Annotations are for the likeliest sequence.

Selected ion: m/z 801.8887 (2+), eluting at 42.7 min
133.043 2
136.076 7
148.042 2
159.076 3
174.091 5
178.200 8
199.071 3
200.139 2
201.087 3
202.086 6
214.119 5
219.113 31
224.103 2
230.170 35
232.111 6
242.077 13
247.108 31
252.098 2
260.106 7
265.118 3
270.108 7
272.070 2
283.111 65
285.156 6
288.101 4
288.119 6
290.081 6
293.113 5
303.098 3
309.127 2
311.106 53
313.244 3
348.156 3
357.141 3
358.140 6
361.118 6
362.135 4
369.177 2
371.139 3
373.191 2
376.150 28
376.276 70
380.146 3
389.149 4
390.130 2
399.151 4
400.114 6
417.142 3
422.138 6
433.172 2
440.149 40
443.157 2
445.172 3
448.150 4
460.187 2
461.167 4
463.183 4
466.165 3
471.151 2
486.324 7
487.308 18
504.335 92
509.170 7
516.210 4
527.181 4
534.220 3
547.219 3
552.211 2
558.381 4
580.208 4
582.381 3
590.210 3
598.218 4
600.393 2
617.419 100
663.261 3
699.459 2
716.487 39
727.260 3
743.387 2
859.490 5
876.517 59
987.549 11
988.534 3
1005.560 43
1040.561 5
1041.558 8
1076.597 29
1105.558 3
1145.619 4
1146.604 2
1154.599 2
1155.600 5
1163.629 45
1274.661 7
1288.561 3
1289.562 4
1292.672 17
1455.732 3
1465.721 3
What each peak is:
- y3, 617.419
- y2, 504.335
- y1, 376.276
- a2, 283.111
- y5, 876.517
- b2, 311.106
- y8, 1163.629
- y6, 1005.560
- b3, 440.149
- y4, 716.487
- whole tag, 230.170
- b2-CH4SO, 247.108
- y7, 1076.597
- b3-CH4SO, 376.150
- y2-NH3, 487.308
- y9, 1292.672
- y6-H2O, 987.549
- internal-ESA-H2O, 270.108
- y2-H2O, 486.324
- y9-H2O, 1274.661
- imm(Y), 136.076
- b4-H2O, 509.170
- internal-C[Carbamidomethyl]V, 260.106
- b3-H2O, 422.138
- internal-EC[Carbamidomethyl], 290.081
- internal-ESA, 288.119
- internal-C[Carbamidomethyl]V-CO, 232.111
- internal-AEC[Carbamidomethyl], 361.118
- y5-NH3, 859.490
- internal-YE, 293.113
- internal-YES-H2O, 362.135
- b4, 527.181
- b4-CH4SO, 463.183
- internal-SAEC[Carbamidomethyl], 448.150
- y8-H2O, 1145.619
- b5-H2O, 580.208
- internal-EC[Carbamidomethyl]V, 389.149
- b5, 598.218
- b5-CH4SO, 534.220
- b6-CH4SO, 663.261
- internal-AE, 201.087
- internal-YES, 380.146
- y10, 1455.732
- b6, 727.260
- internal-EC[Carbamidomethyl]V-H2O, 371.139
- y6-NH3, 988.534
- internal-SA, 159.076
- internal-YE-CO, 265.118
- y8-NH3, 1146.604
- internal-EC[Carbamidomethyl]-H2O, 272.070
- y3-NH3, 600.393
- internal-C[Carbamidomethyl]VI, 373.191
- y4-NH3, 699.459
- imm(C(cam)), 133.043
- internal-AEC[Carbamidomethyl]V, 460.187
Assignment: M[Oxidation]YESAEC[Carbamidomethyl]VIQK[TMT6plex] (confident)
Modified residues: oxidation on M1, carbamidomethylation on C7 and a TMT 6/10/11-plex tag on K11; Calculated mass: 1601.7632 Da; Matched intensity: 83%; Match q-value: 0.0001; Species: Mus musculus; Residues whose order the peaks leave open: none

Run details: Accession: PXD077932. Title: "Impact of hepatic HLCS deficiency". Organism: Mus musculus. Experimental condition: run type: fraction series; material: liver; genotype: Hlcs floxed; time: 24 h fasted; tmt mix: eGFP-injected control and iCre-injected Hlcs liver knockout; fraction: 10. Proteins were digested with trypsin. Instrument = Orbitrap Fusion Lumos; fragmentation = HCD.